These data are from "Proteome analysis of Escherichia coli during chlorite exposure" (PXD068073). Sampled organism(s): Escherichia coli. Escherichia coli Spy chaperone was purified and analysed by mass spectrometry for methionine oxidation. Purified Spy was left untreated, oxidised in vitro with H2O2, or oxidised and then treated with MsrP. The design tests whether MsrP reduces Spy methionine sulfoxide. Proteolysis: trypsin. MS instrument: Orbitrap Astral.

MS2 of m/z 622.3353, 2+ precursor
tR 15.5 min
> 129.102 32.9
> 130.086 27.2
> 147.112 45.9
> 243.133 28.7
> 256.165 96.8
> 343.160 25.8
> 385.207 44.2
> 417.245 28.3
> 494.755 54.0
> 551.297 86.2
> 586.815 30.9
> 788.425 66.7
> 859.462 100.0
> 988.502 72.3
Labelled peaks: y1 = 147.112; y4 = 417.245; y8 = 788.425; y9 = 859.462; y10 = 988.502; y10 2+ = 494.755; y11 2+ = 551.297; y12 2+ = 586.815; b3 = 256.165; b4 = 385.207; y1-H2O = 129.102; y1-NH3 = 130.086; int. IE = 243.133
Ranked matches:
- AAIEAGDKAAAQK - 99%
Chemical formula: C52H90N16O19 | Calculated monoisotopic mass: 1242.6568 Da | Precursor mass error: -0.6 ppm | Matched intensity: 97% | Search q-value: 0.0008 | Protein match: Small ribosomal subunit protein bS20 (rpsT, P0A7U9) | Location: 37-49 | Protein's organism: Escherichia coli | Cleavage: one end was not made by the enzyme